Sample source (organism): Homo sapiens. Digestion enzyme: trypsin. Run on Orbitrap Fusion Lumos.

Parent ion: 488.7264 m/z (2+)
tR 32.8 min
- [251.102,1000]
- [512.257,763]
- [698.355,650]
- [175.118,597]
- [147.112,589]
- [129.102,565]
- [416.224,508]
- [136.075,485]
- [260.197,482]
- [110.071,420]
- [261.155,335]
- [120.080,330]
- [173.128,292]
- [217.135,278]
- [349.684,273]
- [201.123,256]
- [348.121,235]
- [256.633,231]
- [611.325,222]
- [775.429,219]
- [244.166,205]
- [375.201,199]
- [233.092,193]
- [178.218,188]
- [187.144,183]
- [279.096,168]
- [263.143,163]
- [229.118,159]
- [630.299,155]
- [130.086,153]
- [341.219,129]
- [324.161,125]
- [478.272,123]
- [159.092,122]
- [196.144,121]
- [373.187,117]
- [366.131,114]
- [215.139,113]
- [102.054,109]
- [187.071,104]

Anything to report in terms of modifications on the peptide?
Negative.

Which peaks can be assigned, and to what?
ion	m/z
immonium E	102.054
immonium H	110.071
immonium Y	136.075
y1	175.118
a2	251.102
y4++	256.633
b2	279.096
b3-H2O	348.121
y6++	349.684
b3	366.131
y3	375.201
y4	512.257
y5	611.325
y6	698.355

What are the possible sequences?
DYSVHAER
Reliability: 98%